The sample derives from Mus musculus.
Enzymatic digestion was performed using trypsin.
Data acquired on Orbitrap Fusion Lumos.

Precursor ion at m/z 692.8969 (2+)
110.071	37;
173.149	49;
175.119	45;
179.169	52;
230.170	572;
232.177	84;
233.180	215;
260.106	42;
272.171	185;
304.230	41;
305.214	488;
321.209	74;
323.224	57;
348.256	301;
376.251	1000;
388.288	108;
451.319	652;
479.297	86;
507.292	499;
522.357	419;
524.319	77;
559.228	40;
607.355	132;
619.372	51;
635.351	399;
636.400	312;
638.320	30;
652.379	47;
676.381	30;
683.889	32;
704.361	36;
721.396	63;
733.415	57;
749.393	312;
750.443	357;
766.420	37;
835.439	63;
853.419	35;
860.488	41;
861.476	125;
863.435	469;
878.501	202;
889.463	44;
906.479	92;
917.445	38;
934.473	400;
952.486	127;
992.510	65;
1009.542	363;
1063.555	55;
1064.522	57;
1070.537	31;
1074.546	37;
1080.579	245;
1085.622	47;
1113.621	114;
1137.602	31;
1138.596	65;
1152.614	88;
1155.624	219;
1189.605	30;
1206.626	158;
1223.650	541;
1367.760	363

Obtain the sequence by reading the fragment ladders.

Precursor m/z 692.8969, charge 2+, neutral mass 1383.779 Da.

y ions, from the C-terminus, starting at water plus a proton (19.018):
y1 451.319: +432.301 = K(+304.21)
y2 522.357: +71.038 = A
y3 636.400: +114.043 = N
y4 750.443: +114.043 = N
y5 878.501: +128.058 = Q
y6 1009.542: +131.041 = M
Taking the last y ion from MH+ leaves 375.24 = A with the terminal +304.21

Starting from a proton (1.007), the b series reads from the N-terminus:
b1 376.251: +375.244 = A with the terminal +304.21
b2 507.292: +131.041 = M
b3 635.351: +128.059 = Q
b4 749.393: +114.042 = N
b5 863.435: +114.042 = N
b6 934.473: +71.038 = A
Going from the last b ion to the whole peptide (MH+ minus water): 432.30 = K(+304.21)

Spectrum assigned to [TMTpro]-AMQNNAK[TMTpro] (calc. 1383.779 Da).

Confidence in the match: confident, 99%
Ions assigned:
y1 451.32
y2 522.36
y3 636.40
y4 750.44
y5 878.50
y6 1009.54
b1 376.25
b2 507.29
b3 635.35
b4 749.39
b5 863.44
b6 934.47
y3-NH3 619.37
y4-NH3 733.42
y5-NH3 861.48
y6-NH3 992.51
b6-NH3 917.45
a1 348.26
a2 479.30
a3 607.36
a4 721.40
a5 835.44
a6 906.48
precursor-H2O++ 683.89
int. MQ 260.11
tag ion 305.21